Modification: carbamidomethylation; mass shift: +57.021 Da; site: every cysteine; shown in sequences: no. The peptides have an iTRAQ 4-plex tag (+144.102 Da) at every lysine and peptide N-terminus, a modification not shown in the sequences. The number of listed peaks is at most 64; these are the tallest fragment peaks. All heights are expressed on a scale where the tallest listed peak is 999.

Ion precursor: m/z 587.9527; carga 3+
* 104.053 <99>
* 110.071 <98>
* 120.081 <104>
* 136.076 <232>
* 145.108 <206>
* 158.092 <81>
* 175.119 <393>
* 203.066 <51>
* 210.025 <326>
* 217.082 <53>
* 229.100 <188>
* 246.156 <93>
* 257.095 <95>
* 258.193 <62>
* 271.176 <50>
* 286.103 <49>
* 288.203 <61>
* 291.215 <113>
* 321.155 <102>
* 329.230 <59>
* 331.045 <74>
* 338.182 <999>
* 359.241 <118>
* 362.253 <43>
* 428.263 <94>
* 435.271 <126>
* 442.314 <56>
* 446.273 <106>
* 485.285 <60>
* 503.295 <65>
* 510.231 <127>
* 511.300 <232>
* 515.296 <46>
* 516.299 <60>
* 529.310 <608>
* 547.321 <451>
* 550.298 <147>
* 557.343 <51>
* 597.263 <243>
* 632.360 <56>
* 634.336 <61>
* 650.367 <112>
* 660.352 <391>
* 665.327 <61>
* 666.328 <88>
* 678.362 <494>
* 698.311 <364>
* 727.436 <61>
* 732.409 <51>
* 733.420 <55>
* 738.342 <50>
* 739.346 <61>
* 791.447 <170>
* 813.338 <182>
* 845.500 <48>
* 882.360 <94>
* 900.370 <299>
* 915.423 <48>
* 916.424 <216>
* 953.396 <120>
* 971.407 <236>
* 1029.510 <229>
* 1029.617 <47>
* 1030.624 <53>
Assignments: y1 at 175.119 | y2 at 338.182 | y4 at 510.231 | y5 at 597.263 | y6 at 698.311 | y7 at 813.338 | y8 at 900.370 | y9 at 971.407 | b1 at 246.156 | b2 at 359.241 | b3 at 446.273 | b4 at 547.321 | b5 at 678.362 | b6 at 791.447 | y1-NH3 at 158.092 | y2-NH3 at 321.155 | y8-H2O at 882.360 | y9-H2O at 953.396 | b3-H2O at 428.263 | b4-H2O at 529.310 | b5-H2O at 660.352 | a5 at 650.367 | internal SD at 203.066 | internal DT at 217.082 | M immonium at 104.053 | Y immonium at 136.076 | cleaved tag at 145.108
Top hit: TLSTMIASDTSGDYR (0.99)
Bonds covered: 13 of 14
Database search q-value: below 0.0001
From protein: Annexin A7 (Anxa7, Q07076)
Residues whose order the peaks leave open: G12-D13

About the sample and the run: The sample under study is from Mus musculus. The sample: material: sperm; itraq mix: Cmtm4 knockout and wild type. Peptides were produced with trypsin as the protease. The data come from Q Exactive.